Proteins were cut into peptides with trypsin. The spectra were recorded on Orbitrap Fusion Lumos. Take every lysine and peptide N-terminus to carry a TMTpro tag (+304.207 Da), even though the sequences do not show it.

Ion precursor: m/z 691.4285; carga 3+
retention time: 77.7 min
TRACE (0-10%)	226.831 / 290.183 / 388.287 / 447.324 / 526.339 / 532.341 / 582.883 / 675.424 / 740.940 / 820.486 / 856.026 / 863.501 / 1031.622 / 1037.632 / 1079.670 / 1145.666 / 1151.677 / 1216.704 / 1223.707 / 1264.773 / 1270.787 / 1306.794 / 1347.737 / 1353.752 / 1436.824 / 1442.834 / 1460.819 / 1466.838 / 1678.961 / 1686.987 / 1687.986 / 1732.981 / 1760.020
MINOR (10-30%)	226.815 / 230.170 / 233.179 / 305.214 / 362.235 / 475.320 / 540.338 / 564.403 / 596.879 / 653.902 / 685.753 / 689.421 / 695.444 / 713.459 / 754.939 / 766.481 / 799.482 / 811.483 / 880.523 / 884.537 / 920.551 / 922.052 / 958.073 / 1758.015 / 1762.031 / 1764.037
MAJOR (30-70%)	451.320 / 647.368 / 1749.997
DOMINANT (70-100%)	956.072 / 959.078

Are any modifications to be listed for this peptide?
No, nothing to report.

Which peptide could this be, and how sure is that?
  GIGDKINAMLK (confidence 99%)

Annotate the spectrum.
305.214  tag ion
362.235  b1+
447.324  a2+
451.320  y1+
475.320  b2+
532.341  b3+
540.338  b5++
564.403  y2+
596.879  b6++
647.368  b4+
653.902  b7++
685.753  p-NH3+++
689.421  b8++
695.444  y3+
713.459  y7++
754.939  b9++
766.481  y4+
799.482  y9++
811.483  b10++
856.026  y10++
863.501  y5-NH3+
880.523  y5+
1079.670  b5+
1306.794  b7+

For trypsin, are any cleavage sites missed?
1 missed: after K5.

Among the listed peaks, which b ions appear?
b1, b2, b3, b4, b5, b6, b7, b8, b9 and b10.